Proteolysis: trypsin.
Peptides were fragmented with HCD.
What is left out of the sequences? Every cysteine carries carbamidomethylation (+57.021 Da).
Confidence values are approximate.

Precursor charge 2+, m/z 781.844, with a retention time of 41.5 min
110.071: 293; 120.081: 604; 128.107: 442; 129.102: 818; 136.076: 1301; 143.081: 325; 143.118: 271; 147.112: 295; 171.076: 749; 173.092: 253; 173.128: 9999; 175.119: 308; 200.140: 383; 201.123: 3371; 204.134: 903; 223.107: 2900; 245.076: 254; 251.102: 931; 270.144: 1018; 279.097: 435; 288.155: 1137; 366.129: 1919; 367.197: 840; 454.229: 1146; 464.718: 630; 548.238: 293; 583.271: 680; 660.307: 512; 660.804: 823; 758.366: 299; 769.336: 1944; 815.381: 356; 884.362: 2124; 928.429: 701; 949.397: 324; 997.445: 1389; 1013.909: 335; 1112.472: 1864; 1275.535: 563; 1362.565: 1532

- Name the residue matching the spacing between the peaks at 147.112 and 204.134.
  Gap of 57.022 observed, consistent with residue mass 57.021 for glycine (G).

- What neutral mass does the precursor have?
  Applying (m/z − 1.00728) × 2 yields 1561.673 Da.

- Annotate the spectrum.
  147.112 y1 +K; 204.134 y2 +G; 367.197 y3 +Y; 454.229 y4 +S; 583.271 y5 +E; 769.336 y7 +GE; 884.362 y8 +D; 997.445 y9 +L; 1112.472 y10 +D; 1275.535 y11 +Y; 1362.565 y12 +S; 201.123 b2 +SI; 288.155 b3 +S; 129.102 y1-H2O; 270.144 b3-H2O; 548.238 b5-H2O; 173.128 a2; 223.107 int SY-CO; 251.102 int SY; 279.097 int YD; 366.129 int SYD; 136.076 imm(Y)

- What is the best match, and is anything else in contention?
  SISYDLDGEESYGK (0.99)